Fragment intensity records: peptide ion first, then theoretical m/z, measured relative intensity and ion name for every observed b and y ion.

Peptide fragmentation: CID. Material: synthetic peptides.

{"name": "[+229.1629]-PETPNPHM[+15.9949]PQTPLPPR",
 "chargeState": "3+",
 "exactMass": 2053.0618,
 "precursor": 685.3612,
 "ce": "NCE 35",
 "peaks": [[905.520, 100.0, "y(8)"], [575.282, 77.8, "b(8)^2"], [768.409, 51.1, "b(5)"], [501.764, 37.8, "b(7)^2"], [643.837, 24.4, "y(11)^2"], [1052.556, 15.6, "y(9)"], [579.361, 13.3, "y(5)"], [843.430, 8.9, "b(13)^2"], [369.224, 6.7, "y(3)"], [456.266, 6.7, "b(2)"], [557.313, 6.7, "b(3)"], [799.909, 6.7, "y(14)^2"], [1002.521, 6.7, "b(7)"], [526.781, 4.4, "y(9)^2"], [654.366, 4.4, "b(4)"], [453.264, 2.2, "y(8)^2"], [1149.556, 2.2, "b(8)"]]}

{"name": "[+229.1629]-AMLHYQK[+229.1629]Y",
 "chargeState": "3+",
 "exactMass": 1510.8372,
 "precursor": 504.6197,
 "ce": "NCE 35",
 "peaks": [[341.699, 100.0, "b(4)^2"], [545.332, 76.4, "b(3)"], [539.339, 65.5, "y(2)"], [667.398, 52.8, "y(3)"], [682.391, 47.3, "b(4)"], [830.461, 40.0, "y(4)"], [487.260, 36.4, "b(6)^2"], [423.231, 32.7, "b(5)^2"], [432.248, 25.5, "b(2)"], [540.806, 16.4, "y(6)^2"], [484.264, 14.6, "y(5)^2"], [415.734, 12.7, "y(4)^2"], [182.081, 3.6, "y(1)"], [301.207, 3.6, "b(1)"], [845.454, 1.8, "b(5)"]]}

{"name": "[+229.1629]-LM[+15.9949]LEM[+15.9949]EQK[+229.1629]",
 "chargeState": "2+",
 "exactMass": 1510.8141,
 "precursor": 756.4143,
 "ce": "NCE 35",
 "peaks": [[504.334, 100.0, "y(2)"], [732.416, 96.3, "b(4)"], [1008.494, 62.9, "b(6)"], [343.254, 54.3, "b(1)"], [376.276, 54.3, "y(1)"], [780.412, 53.1, "y(4)"], [909.455, 48.1, "y(5)"], [1169.574, 46.9, "y(7)"], [633.377, 39.5, "y(3)"], [1022.539, 35.8, "y(6)"], [1136.553, 35.8, "b(7)"], [603.374, 30.9, "b(3)"], [490.290, 25.9, "b(2)"], [879.452, 11.1, "b(5)"], [585.291, 9.9, "y(7)^2"], [390.710, 2.5, "y(4)^2"]]}

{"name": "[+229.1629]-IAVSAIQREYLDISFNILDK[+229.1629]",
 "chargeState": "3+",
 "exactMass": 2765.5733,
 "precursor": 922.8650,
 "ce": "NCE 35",
 "peaks": [[794.948, 100.0, "b(12)^2"], [1196.160, 88.0, "b(19)^2"], [1178.698, 58.0, "y(8)"], [895.006, 52.0, "b(14)^2"], [1212.670, 48.0, "y(19)^2"], [376.276, 43.0, "y(1)"], [1025.562, 42.0, "b(16)^2"], [1082.104, 39.0, "b(17)^2"], [851.490, 29.0, "b(13)^2"], [604.387, 25.0, "y(3)"], [1138.646, 18.0, "b(18)^2"], [1127.618, 17.0, "y(17)^2"], [1197.715, 17.0, "b(9)"], [1065.614, 16.0, "y(7)"], [491.303, 13.0, "y(2)"], [1177.152, 13.0, "y(18)^2"], [737.435, 11.0, "b(11)^2"], [831.514, 11.0, "y(5)"], [343.254, 10.0, "b(1)"], [784.513, 10.0, "b(6)"], [978.582, 10.0, "y(6)"], [717.471, 9.0, "y(4)"], [513.360, 8.0, "b(3)"], [671.429, 8.0, "b(5)"], [1084.102, 8.0, "y(16)^2"], [414.291, 7.0, "b(2)"], [600.392, 7.0, "b(4)"], [680.893, 7.0, "b(10)^2"], [1068.673, 7.0, "b(8)"], [1048.583, 6.0, "y(15)^2"], [1293.725, 6.0, "y(9)"], [1588.890, 6.0, "b(12)"], [1701.974, 6.0, "b(13)"], [785.440, 5.0, "y(11)^2"], [849.961, 5.0, "y(12)^2"], [912.572, 5.0, "b(7)"], [968.541, 5.0, "b(15)^2"], [1473.863, 4.0, "b(11)"], [489.795, 3.0, "y(6)^2"], [1360.779, 3.0, "b(10)"], [1569.873, 3.0, "y(11)"], [359.239, 2.0, "y(4)^2"], [534.840, 2.0, "b(8)^2"], [599.361, 2.0, "b(9)^2"], [1406.809, 2.0, "y(10)"], [1698.915, 2.0, "y(12)"], [1789.006, 2.0, "b(14)"], [589.853, 1.0, "y(8)^2"], [928.012, 1.0, "y(13)^2"]]}

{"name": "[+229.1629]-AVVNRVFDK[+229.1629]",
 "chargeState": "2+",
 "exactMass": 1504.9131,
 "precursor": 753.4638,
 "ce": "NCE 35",
 "peaks": [[1130.652, 100.0, "b(8)"], [376.276, 86.0, "y(1)"], [565.830, 57.0, "b(8)^2"], [737.440, 12.0, "y(4)"], [400.276, 6.0, "b(2)"], [638.371, 6.0, "y(3)"], [491.303, 4.0, "y(2)"], [504.295, 4.0, "y(6)^2"], [301.207, 3.0, "b(1)"], [499.344, 3.0, "b(3)"], [613.387, 3.0, "b(4)"], [769.488, 3.0, "b(5)"], [868.557, 3.0, "b(6)"], [1015.625, 3.0, "b(7)"], [1106.652, 3.0, "y(7)"], [1205.720, 3.0, "y(8)"], [1007.584, 2.0, "y(6)"], [508.316, 1.0, "b(7)^2"]]}

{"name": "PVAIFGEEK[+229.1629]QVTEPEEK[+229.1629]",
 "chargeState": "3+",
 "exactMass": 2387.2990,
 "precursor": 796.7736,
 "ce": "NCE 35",
 "peaks": [[714.382, 100.0, "b(7)"], [731.414, 95.0, "y(4)"], [764.932, 67.0, "b(12)^2"], [961.504, 56.0, "y(6)"], [829.454, 55.0, "b(13)^2"], [664.874, 41.0, "b(10)^2"], [1004.536, 41.0, "y(13)^2"], [931.001, 33.0, "y(12)^2"], [860.456, 23.0, "y(5)"], [773.448, 19.0, "y(9)^2"], [1096.596, 16.0, "y(15)^2"], [1060.572, 12.0, "y(7)"], [600.845, 11.0, "b(9)^2"], [366.210, 9.0, "y(4)^2"], [376.276, 9.0, "y(1)"], [837.969, 9.0, "y(10)^2"], [381.250, 7.0, "b(4)"], [528.318, 7.0, "b(5)"], [268.166, 6.0, "b(3)"], [843.425, 6.0, "b(8)"], [902.491, 6.0, "y(11)^2"], [1188.631, 6.0, "y(8)"], [505.318, 5.0, "y(2)"], [634.361, 5.0, "y(3)"], [1007.023, 5.0, "b(16)^2"], [585.340, 4.0, "b(6)"], [877.980, 3.0, "b(14)^2"], [942.501, 3.0, "b(15)^2"], [1657.900, 3.0, "b(13)"], [594.819, 2.0, "y(8)^2"], [1200.683, 2.0, "b(9)"], [1328.741, 2.0, "b(10)"], [530.790, 1.0, "y(7)^2"], [1427.810, 1.0, "b(11)"], [1528.857, 1.0, "b(12)"]]}

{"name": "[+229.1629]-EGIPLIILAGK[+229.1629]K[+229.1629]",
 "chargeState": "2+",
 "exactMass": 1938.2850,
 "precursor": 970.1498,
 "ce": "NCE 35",
 "peaks": [[1410.981, 100.0, "y(9)"], [529.318, 58.0, "b(3)"], [790.555, 32.0, "y(3)"], [705.994, 27.0, "y(9)^2"], [416.234, 26.0, "b(2)"], [852.539, 24.0, "b(6)"], [1087.760, 24.0, "y(6)"], [861.592, 19.0, "y(4)"], [739.455, 15.0, "b(5)"], [1078.707, 11.0, "b(8)"], [1149.745, 11.0, "b(9)"], [1200.844, 11.0, "y(7)"], [359.213, 10.0, "b(1)"], [791.047, 10.0, "y(11)^2"], [974.676, 9.0, "y(5)"], [1581.087, 8.0, "y(11)"], [782.516, 6.0, "b(11)^2"], [376.276, 5.0, "y(1)"], [1564.024, 4.0, "b(11)"], [733.534, 3.0, "y(2)"], [544.384, 2.0, "y(6)^2"], [600.926, 2.0, "y(7)^2"], [626.371, 2.0, "b(4)"], [1206.766, 2.0, "b(10)"], [1313.928, 2.0, "y(8)"], [1524.065, 2.0, "y(10)"], [762.536, 1.0, "y(10)^2"]]}

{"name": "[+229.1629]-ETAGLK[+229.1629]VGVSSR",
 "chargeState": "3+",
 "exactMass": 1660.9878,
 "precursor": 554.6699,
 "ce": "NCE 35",
 "peaks": [[529.834, 100.0, "b(6)^2"], [744.445, 89.0, "b(11)^2"], [652.398, 60.0, "y(11)^2"], [657.413, 56.0, "b(9)^2"], [607.879, 51.0, "b(8)^2"], [701.403, 41.0, "b(5)"], [579.368, 39.0, "b(7)^2"], [505.273, 26.0, "y(5)"], [359.213, 23.0, "b(1)"], [601.875, 23.0, "y(10)^2"], [604.341, 22.0, "y(6)"], [531.298, 19.0, "b(3)"], [566.356, 19.0, "y(9)^2"], [588.319, 19.0, "b(4)"], [481.303, 13.0, "y(7)^2"], [175.119, 11.0, "y(1)"], [460.260, 10.0, "b(2)"], [349.183, 7.0, "y(3)"], [537.845, 7.0, "y(8)^2"], [448.251, 6.0, "y(4)"], [262.151, 4.0, "y(2)"], [961.599, 2.0, "y(7)"], [1074.683, 2.0, "y(8)"], [1131.705, 2.0, "y(9)"], [1058.661, 1.0, "b(6)"]]}

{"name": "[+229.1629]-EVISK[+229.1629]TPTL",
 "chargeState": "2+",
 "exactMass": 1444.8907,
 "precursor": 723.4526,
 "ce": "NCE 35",
 "peaks": [[558.855, 100.0, "b(6)^2"], [508.331, 41.0, "b(5)^2"], [657.905, 37.0, "b(8)^2"], [875.540, 36.0, "y(6)"], [988.624, 33.0, "y(7)"], [359.213, 30.0, "b(1)"], [458.281, 30.0, "b(2)"], [658.397, 27.0, "b(4)"], [571.365, 26.0, "b(3)"], [1087.692, 25.0, "y(8)"], [1116.703, 12.0, "b(6)"], [788.508, 10.0, "y(5)"], [494.816, 9.0, "y(7)^2"], [1015.655, 6.0, "b(5)"], [330.202, 5.0, "y(3)"], [431.250, 4.0, "y(4)"], [607.381, 3.0, "b(7)^2"]]}

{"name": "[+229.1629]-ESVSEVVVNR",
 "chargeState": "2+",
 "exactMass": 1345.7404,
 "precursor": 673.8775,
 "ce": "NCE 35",
 "peaks": [[761.388, 100.0, "b(5)"], [959.525, 90.2, "b(7)"], [860.456, 82.9, "b(6)"], [988.542, 76.8, "y(9)"], [586.367, 69.5, "y(5)"], [802.442, 63.4, "y(7)"], [1058.593, 45.1, "b(8)"], [1172.636, 42.7, "b(9)"], [359.213, 41.5, "b(1)"], [545.313, 39.0, "b(3)"], [401.725, 36.6, "y(7)^2"], [446.245, 30.5, "b(2)"], [632.345, 29.3, "b(4)"], [901.510, 26.8, "y(8)"], [487.299, 21.9, "y(4)"], [715.410, 15.9, "y(6)"], [388.230, 12.2, "y(3)"], [289.162, 4.9, "y(2)"], [358.208, 2.4, "y(6)^2"], [451.259, 1.2, "y(8)^2"]]}

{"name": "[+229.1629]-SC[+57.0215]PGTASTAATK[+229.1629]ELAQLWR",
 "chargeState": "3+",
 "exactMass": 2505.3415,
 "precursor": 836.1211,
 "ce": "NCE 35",
 "peaks": [[1015.565, 100.0, "y(17)^2"], [1017.041, 94.0, "b(16)^2"], [860.951, 57.0, "b(13)^2"], [1166.622, 45.0, "b(18)^2"], [1073.583, 42.0, "b(17)^2"], [917.493, 40.0, "b(14)^2"], [477.233, 31.0, "b(2)"], [786.462, 31.0, "y(6)"], [796.429, 31.0, "b(12)^2"], [1095.581, 26.0, "y(18)^2"], [803.392, 23.0, "b(6)"], [808.970, 20.0, "y(12)^2"], [758.446, 19.0, "y(11)^2"], [687.409, 18.0, "y(9)^2"], [852.486, 18.0, "y(13)^2"], [673.378, 17.0, "y(5)"], [915.505, 17.0, "y(7)"], [732.355, 15.0, "b(5)"], [953.011, 15.0, "b(15)^2"], [1515.885, 12.0, "y(11)"], [602.341, 11.0, "y(4)"], [722.927, 10.0, "y(10)^2"], [1062.509, 10.0, "b(9)"], [317.202, 9.0, "b(1)"], [474.282, 9.0, "y(3)"], [1133.546, 9.0, "b(10)"], [393.735, 8.0, "y(6)^2"], [631.307, 8.0, "b(4)"], [938.528, 8.0, "y(15)^2"], [991.472, 8.0, "b(8)"], [361.198, 7.0, "y(2)"], [888.004, 7.0, "y(14)^2"], [890.424, 7.0, "b(7)"], [1444.847, 7.0, "y(10)"], [636.885, 6.0, "y(8)^2"], [1272.763, 6.0, "y(8)"], [1373.810, 6.0, "y(9)"], [574.286, 4.0, "b(3)"], [1234.594, 4.0, "b(11)"], [301.674, 2.0, "y(4)^2"], [458.256, 2.0, "y(7)^2"], [1703.964, 2.0, "y(13)"], [1876.049, 2.0, "y(15)"], [1616.932, 1.0, "y(12)"]]}